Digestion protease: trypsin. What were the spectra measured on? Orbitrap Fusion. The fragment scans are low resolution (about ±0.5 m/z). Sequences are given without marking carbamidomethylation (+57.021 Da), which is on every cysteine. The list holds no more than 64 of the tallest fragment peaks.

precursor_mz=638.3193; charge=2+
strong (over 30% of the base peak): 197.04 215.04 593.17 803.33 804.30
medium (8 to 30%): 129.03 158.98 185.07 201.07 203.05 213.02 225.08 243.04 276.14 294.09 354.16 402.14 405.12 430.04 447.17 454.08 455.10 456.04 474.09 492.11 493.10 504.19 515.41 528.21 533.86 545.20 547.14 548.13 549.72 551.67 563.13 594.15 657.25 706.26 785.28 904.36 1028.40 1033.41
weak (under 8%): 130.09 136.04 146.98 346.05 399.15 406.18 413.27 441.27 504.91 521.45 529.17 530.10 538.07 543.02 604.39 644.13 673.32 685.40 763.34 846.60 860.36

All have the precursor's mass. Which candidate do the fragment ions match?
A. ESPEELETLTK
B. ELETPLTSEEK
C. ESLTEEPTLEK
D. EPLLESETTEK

B

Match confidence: 0.99
Peak assignments: 129.03 -> y1-H2O | 146.98 -> y1 | 215.04 -> a2 | 225.08 -> b2-H2O | 243.04 -> b2 | 276.14 -> y2 | 402.14 -> y7^2 | 405.12 -> y3 | 455.10 -> b4-H2O | 474.09 -> y4-H2O | 492.11 -> y4 | 593.17 -> y5 | 594.15 -> y5 iso1 | 706.26 -> y6 | 785.28 -> y7-H2O | 803.33 -> y7 | 804.30 -> y7 iso1 | 904.36 -> y8 | 1033.41 -> y9